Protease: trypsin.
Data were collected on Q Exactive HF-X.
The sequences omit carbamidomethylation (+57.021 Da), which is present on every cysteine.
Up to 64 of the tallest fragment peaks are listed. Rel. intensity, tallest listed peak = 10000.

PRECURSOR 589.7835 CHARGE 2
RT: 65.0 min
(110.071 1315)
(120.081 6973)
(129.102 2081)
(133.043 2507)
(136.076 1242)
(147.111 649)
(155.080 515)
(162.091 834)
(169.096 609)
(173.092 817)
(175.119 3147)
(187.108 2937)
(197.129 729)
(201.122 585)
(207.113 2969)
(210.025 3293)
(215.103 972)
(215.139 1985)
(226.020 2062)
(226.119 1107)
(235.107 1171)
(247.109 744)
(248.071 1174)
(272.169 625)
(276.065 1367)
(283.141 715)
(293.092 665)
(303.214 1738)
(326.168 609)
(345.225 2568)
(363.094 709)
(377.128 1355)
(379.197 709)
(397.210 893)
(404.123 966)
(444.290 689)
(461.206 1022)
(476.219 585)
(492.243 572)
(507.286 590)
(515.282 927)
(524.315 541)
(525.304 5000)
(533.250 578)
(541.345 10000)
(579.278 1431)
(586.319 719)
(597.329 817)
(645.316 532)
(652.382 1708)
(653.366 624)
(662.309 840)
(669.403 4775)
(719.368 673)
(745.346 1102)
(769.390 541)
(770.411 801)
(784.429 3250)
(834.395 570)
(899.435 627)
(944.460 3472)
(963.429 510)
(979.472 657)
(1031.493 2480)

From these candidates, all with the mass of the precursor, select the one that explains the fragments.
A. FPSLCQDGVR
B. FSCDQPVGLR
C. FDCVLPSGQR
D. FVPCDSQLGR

(B)
The counts of b and y ions that match are 2 for A, 9 for B, 2 for C and 3 for D.

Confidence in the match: almost certain
Ion assignments: 120.081 = immonium F, 133.043 = immonium C(cam), 175.119 = y(1), 197.129 = PV internal, 207.113 = a(2), 226.119 = QP internal, 235.107 = b(2), 248.071 = SC internal, 276.065 = CD internal, 345.225 = y(3), 363.094 = SCD internal, 377.128 = b(3)-H2O, 404.123 = CDQ internal, 444.290 = y(4), 524.315 = y(5)-NH3, 541.345 = y(5), 652.382 = y(6)-NH3, 669.403 = y(6), 784.429 = y(7), 944.460 = y(8), 1031.493 = y(9)